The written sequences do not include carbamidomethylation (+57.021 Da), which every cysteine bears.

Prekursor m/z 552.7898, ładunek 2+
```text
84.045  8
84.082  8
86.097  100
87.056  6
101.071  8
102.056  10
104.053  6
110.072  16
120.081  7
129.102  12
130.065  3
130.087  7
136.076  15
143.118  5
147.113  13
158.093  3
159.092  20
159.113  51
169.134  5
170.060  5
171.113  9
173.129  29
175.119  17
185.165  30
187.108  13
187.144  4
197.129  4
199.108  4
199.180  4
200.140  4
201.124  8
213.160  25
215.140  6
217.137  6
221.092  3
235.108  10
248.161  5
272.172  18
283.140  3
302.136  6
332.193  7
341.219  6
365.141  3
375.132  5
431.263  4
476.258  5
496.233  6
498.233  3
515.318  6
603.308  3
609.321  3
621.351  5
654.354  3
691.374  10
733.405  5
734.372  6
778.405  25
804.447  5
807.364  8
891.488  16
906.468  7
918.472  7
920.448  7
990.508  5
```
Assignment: SVDMQLVNAK
Confidence in the match: high
Also possible: none in contention
Error: +0.5 ppm
Intensity explained: 41%
Bonds covered: 5 of 9
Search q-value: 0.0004
Observed mass: 1103.565 Da
Fragment ions: 84.045 (imm Q-NH3), 84.082 (imm K-NH3), 86.097 (imm L/I), 87.056 (imm N), 101.071 (imm Q), 104.053 (imm M), 129.102 (y1-H2O), 130.087 (y1-NH3), 147.113 (y1), 159.113 (a2), 187.108 (b2), 200.140 (y2-H2O), 201.124 (y2-NH3), 302.136 (b3), 332.193 (y3), 341.219 (int QLV), 375.132 (int DMQ), 431.263 (y4), 918.472 (y8)

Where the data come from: Digestion protease: trypsin. The experiment used HCD for fragmentation.